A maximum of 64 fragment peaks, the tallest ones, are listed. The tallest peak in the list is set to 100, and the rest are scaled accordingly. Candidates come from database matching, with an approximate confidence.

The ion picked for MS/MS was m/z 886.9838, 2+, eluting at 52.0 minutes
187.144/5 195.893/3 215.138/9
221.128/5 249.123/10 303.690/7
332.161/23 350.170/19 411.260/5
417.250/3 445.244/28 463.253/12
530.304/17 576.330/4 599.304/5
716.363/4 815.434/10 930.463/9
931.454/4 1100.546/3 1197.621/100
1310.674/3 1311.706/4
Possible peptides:
- TFTLLPAVDVADGQAVR: 0.99
Modifications: none
Formula: C79H129N21O25
Explained intensity: 89%
Source protein: 1-(5-phosphoribosyl)-5-[(5-phosphoribosylamino)methylideneamino] imidazole-4-carboxamide isomerase (hisA, A0A9R0NUA8)
Taxon: Amycolatopsis mediterranei
Observed mass: 1771.953 Da
Order not fixed by the main ion series: T1-F2, P6-V8, A11-D12, G13-R17
Fragment assignments: 187.144 -> int(TL-CO) | 215.138 -> int(TL) | 221.128 -> a2 | 249.123 -> b2 | 332.161 -> b3-H2O | 350.170 -> b3 | 445.244 -> b4-H2O | 463.253 -> b4 | 530.304 -> y5 | 576.330 -> b5 | 599.304 -> y12 2+ | 716.363 -> y7 | 815.434 -> y8 | 930.463 -> y9 | 1197.621 -> y12

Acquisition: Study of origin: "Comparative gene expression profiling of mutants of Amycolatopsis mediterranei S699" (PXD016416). Taxon: Amycolatopsis mediterranei S699. Sample details: material: cells. Protein digestion was performed with trypsin. Recorded on Q Exactive.